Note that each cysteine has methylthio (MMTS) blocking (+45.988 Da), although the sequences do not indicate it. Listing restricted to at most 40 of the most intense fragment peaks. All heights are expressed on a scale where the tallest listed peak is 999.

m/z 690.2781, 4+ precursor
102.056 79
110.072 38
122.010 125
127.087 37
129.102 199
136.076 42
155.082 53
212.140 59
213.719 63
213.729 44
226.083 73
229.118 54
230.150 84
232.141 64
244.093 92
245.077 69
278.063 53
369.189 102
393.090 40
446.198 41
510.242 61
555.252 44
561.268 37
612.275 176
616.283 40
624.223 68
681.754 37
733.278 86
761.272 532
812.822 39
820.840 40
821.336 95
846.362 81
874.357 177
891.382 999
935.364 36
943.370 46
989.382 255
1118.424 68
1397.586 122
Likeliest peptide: RPDGEGCIDENECQTKPGICENGR, secure
Modifications: only the fixed ones; Elemental formula: C105H172N34O41S6; Calculated monoisotopic mass: 2757.0743 Da; Precursor mass error: +3.2 ppm; Bonds covered: 12 of 23; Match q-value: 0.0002; From protein: Fibrillin-1 (Fbn1, Q61554); Protein positions: 2285-2308; Organism: Mus musculus; Order not fixed by the main ion series: R1-D3, G4-E5, N11-E12, C13-T15, P17-I19, C20-N22, G23-R24
Explained peaks:
102.056  immonium E
127.087  int PG-CO
155.082  int PG
212.140  int TK-H2O
226.083  int EN-H2O
229.118  int ID
230.150  int TK
232.141  y2
244.093  int EN
245.077  int DE
278.063  int CQ
369.189  b3
393.090  int NEC
446.198  y8++
510.242  y9++
555.252  b5
612.275  b6
616.283  y11-NH3++
624.223  y5
733.278  a7
761.272  b7
820.840  y14++
846.362  a8
874.357  b8
891.382  y8
989.382  b9
1118.424  b10
1397.586  y12

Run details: The biological material was derived from Mus musculus. The protease used was trypsin. MS instrument: Q Exactive HF-X.